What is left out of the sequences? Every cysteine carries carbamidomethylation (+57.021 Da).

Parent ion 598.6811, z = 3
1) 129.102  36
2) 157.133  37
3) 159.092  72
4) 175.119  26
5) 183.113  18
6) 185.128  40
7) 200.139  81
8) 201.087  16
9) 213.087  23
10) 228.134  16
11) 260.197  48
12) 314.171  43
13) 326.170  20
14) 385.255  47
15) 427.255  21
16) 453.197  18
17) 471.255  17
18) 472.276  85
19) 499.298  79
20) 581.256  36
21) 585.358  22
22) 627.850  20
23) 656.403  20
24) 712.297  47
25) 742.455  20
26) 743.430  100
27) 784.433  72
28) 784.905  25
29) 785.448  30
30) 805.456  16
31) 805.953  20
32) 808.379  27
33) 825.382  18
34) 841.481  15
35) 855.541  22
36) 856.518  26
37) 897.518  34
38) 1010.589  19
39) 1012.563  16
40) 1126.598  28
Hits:
#1 IAEIIKNDLWVNPLR | 0.99
Elemental formula: C83H136N22O22; Precursor error: +0.8 ppm; Source protein: Testis-specific Y-encoded-like protein 2 (TSPYL2, Q9H2G4); Organism: Homo sapiens; Measured neutral mass: 1793.021 Da
Peak identities: 157.133: a2; 159.092: Imm-W; 175.119: y1; 185.128: b2; 201.087: internal-AE; 314.171: b3; 385.255: y3; 427.255: b4; 471.255: internal-IKND; 499.298: y4; 627.850: y10++; 805.456: y13++; 805.953: y13++ iso1; 897.518: precursor++; 1010.589: b9; 1012.563: y8; 1126.598: y9

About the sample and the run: Sample from Homo sapiens. Protease used: trypsin. Fragmentation type: HCD.